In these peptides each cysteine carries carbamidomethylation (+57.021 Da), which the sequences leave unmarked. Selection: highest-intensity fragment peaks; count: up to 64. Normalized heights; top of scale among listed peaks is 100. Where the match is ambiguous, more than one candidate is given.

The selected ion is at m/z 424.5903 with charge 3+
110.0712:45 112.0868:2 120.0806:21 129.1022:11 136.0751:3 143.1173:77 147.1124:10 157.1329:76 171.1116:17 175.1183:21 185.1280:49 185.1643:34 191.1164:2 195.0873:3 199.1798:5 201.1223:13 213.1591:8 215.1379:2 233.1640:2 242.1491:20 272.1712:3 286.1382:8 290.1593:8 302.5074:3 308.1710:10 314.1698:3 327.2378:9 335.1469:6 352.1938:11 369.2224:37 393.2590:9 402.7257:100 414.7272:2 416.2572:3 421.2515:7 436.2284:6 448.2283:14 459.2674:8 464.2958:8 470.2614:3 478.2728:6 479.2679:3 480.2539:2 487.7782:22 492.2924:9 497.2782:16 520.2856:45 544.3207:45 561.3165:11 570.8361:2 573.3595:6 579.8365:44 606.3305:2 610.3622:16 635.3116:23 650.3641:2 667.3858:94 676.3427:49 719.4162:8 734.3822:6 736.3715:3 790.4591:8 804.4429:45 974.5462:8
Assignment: IALGIHGLQPPR (confidence 99%)
Modifications: none
Monoisotopic mass: 1270.7510 Da
Error: -1.5 ppm
Explained intensity: 68%
Backbone bonds with an ion: 11 of 11
Fragment ions: {"175.1183": "y1+", "272.1712": "y2+", "369.2224": "y3+", "497.2782": "y4+", "610.3622": "y5+", "667.3858": "y6+", "804.4429": "y7+", "402.7257": "y7++", "459.2674": "y8++", "974.5462": "y9+", "487.7782": "y9++", "544.3207": "y10++", "579.8365": "y11++", "185.1280": "b2+", "352.1938": "y3-NH3+", "480.2539": "y4-NH3+", "650.3641": "y6-NH3+", "479.2679": "y9-NH3++", "157.1329": "a2+", "143.1173": "LG-CO internal", "171.1116": "LG internal", "195.0873": "HG internal", "242.1491": "LQ internal", "308.1710": "GIH internal", "421.2515": "LGIH internal", "436.2284": "HGLQ internal", "110.0712": "imm(H)", "112.0868": "imm(R-NH3)"}

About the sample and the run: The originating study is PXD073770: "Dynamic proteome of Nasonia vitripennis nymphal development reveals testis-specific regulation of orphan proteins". The sample material stems from Nasonia vitripennis. The digest was prepared with trypsin. The peptides were measured on Q Exactive HF.